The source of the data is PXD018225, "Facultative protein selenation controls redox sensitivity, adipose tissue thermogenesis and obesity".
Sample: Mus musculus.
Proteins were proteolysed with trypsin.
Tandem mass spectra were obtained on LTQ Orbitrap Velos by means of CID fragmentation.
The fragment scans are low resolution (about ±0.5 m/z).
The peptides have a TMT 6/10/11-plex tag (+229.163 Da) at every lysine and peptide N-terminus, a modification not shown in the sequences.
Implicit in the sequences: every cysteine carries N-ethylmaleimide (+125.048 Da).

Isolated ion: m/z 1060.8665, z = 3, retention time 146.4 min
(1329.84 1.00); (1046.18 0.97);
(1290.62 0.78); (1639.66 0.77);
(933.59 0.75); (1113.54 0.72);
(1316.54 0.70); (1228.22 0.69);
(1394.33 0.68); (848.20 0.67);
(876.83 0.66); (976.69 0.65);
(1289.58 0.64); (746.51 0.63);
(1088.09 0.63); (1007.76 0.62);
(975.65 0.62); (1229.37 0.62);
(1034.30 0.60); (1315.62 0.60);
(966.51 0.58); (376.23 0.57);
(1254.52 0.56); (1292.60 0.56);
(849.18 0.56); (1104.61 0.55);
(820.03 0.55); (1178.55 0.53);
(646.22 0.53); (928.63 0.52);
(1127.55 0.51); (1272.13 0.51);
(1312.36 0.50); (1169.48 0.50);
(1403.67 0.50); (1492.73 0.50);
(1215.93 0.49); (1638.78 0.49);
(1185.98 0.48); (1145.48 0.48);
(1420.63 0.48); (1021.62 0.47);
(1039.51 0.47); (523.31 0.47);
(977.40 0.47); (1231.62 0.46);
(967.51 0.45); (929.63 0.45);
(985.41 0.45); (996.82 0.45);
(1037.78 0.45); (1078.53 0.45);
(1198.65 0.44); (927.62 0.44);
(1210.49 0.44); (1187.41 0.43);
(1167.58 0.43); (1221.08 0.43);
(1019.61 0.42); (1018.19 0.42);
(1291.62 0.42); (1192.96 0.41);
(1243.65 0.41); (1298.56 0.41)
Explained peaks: y1 376.23; y2 523.31; b11++ 746.51; b12++ 820.03; b14++ 876.83; b15++ 933.59; y5 966.51; y5 13C 967.51; b7 1078.53; y6 1113.54; y8 1315.62; b21++ 1329.84; b10 1420.63; b12 1638.78
Hits:
* VYDTQLENVEAFGGLSDFCNTFK, probability 0.99
Molecular formula: C138[13C]8H216N30[15N]2O45S
Monoisotopic mass: 3179.5527 Da
Error: +7.8 ppm
Backbone bonds with an ion: 10 of 22
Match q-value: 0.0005
From protein: Dysferlin (Dysf, Q9ESD7)
Residues: 1514-1536
Species: Mus musculus
Neutral mass: 3179.578 Da
Stretches of unproven order: V1-E7, N8-E10, S16-D17, C19-T21